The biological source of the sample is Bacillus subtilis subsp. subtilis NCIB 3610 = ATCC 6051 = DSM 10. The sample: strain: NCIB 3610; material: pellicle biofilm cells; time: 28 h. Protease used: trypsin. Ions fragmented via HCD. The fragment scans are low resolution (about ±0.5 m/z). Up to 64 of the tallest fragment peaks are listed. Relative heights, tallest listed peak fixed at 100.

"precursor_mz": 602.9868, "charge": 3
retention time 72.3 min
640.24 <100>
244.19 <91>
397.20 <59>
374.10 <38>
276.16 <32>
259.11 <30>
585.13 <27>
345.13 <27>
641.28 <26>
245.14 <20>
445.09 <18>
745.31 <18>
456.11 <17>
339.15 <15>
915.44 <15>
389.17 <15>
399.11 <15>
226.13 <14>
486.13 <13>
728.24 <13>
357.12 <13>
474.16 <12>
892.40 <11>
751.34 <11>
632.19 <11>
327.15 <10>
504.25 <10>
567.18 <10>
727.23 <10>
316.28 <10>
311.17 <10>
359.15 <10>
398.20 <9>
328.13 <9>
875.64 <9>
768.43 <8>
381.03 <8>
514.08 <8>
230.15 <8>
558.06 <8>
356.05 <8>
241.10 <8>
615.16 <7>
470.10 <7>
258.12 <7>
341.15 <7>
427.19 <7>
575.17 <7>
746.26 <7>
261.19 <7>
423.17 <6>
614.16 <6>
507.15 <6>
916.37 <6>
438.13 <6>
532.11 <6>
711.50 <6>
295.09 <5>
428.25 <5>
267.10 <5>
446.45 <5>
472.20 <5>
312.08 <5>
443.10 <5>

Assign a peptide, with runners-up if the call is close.
ENIFQLFFQPALDPK (very high, 99%)

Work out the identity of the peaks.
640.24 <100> y6
244.19 <91> y2
397.20 <59> ?
374.10 <38> ?
276.16 <32> ?
259.11 <30> ?
585.13 <27> ?
345.13 <27> ?
641.28 <26> y6 isotope
245.14 <20> ?
445.09 <18> ?
745.31 <18> b6
456.11 <17> ?
339.15 <15> b3-H2O
915.44 <15> y8
389.17 <15> ?
399.11 <15> ?
226.13 <14> y2-H2O
486.13 <13> b4-H2O
728.24 <13> ?
357.12 <13> b3
474.16 <12> ?
892.40 <11> b7
751.34 <11> y7-NH3
632.19 <11> b5
327.15 <10> ?
504.25 <10> b4
567.18 <10> ?
727.23 <10> ?
316.28 <10> ?
311.17 <10> ?
359.15 <10> y3
398.20 <9> ?
328.13 <9> ?
875.64 <9> ?
768.43 <8> y7
381.03 <8> ?
514.08 <8> ?
230.15 <8> ?
558.06 <8> ?
356.05 <8> ?
241.10 <8> ?
615.16 <7> ?
470.10 <7> ?
258.12 <7> ?
341.15 <7> y3-H2O
427.19 <7> ?
575.17 <7> ?
746.26 <7> b6 isotope
261.19 <7> ?
423.17 <6> ?
614.16 <6> b5-H2O
507.15 <6> ?
916.37 <6> y8 isotope
438.13 <6> ?
532.11 <6> ?
711.50 <6> ?
295.09 <5> ?
428.25 <5> ?
267.10 <5> ?
446.45 <5> ?
472.20 <5> y4
312.08 <5> ?
443.10 <5> ?

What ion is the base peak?
The ion at m/z 640.24 is y6, corresponding to the last 6 residues (PALDPK), charge 1+.